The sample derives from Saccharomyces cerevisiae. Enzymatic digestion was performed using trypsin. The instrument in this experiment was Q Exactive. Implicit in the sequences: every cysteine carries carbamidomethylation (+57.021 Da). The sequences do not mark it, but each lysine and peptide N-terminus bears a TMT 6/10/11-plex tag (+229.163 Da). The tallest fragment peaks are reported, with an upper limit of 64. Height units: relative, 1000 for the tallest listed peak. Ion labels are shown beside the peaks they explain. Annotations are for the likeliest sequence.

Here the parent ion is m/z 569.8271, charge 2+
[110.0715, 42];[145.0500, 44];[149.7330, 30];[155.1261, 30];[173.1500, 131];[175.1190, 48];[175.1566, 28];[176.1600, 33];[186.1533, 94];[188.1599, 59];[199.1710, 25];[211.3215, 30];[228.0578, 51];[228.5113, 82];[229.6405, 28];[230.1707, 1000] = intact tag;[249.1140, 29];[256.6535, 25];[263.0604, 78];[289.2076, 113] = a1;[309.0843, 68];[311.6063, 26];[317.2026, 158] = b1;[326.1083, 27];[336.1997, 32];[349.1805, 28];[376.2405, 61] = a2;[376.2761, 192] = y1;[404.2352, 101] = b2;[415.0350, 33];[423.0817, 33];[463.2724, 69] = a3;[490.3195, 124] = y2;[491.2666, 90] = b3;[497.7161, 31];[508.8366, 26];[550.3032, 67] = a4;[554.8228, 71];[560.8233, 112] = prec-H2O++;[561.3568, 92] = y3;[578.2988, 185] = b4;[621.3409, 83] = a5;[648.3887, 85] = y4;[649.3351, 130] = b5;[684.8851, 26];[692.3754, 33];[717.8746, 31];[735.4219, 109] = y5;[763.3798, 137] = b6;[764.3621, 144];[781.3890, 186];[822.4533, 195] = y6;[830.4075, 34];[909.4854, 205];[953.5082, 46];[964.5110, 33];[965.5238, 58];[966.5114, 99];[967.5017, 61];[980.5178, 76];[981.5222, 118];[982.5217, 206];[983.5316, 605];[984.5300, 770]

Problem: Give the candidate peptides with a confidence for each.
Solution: SSSSANK
ID confidence: very strong, 99%

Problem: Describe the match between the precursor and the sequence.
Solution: The calculated m/z comes out at 569.8270, for an error of +0.1 ppm.